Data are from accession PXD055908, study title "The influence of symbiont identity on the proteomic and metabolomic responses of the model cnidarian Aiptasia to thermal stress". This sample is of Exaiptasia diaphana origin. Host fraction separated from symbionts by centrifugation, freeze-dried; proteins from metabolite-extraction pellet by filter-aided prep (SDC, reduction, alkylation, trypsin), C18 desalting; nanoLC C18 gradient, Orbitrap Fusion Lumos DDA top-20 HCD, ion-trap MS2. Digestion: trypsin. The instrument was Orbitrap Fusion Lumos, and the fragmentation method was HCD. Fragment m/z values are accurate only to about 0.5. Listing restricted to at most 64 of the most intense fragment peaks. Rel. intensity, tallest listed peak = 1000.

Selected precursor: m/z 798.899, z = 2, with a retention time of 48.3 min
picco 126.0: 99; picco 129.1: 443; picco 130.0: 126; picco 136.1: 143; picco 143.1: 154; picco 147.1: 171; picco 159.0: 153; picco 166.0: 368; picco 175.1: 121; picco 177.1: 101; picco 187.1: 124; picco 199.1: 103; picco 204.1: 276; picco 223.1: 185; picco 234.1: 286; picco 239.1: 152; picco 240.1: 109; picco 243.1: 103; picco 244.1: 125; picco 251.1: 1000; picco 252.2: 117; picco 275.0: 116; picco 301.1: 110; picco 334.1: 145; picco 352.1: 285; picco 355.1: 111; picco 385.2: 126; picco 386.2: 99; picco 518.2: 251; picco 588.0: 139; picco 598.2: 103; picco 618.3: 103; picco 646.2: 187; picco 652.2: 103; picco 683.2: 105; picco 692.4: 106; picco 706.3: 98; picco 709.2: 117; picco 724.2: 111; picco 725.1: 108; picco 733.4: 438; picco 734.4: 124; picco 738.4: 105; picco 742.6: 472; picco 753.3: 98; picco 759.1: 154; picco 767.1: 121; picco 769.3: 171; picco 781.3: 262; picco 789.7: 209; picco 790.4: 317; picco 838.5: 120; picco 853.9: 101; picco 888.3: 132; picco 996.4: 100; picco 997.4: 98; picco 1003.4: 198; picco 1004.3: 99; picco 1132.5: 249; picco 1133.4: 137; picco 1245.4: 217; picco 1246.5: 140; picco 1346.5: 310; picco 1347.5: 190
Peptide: IHTLEDELQNE(cam)AK
Estimated confidence: 0.60
Observed mass: 1595.783 Da
Fragment assignments: y1-H2O 129.1, y1 147.1, a2 223.1, b2 251.1, b3-H2O 334.1, b3 352.1, b6^2 355.1, y4 518.2, y5 646.2, b6 709.2, y12-H2O^2 733.4, y12^2 742.6, prec-H2O^2 789.7, y7 888.3, y8 1003.4, y8 M+1 1004.3, y9 1132.5, y9 M+1 1133.4, y10 1245.4, y10 M+1 1246.5, y11 1346.5, y11 M+1 1347.5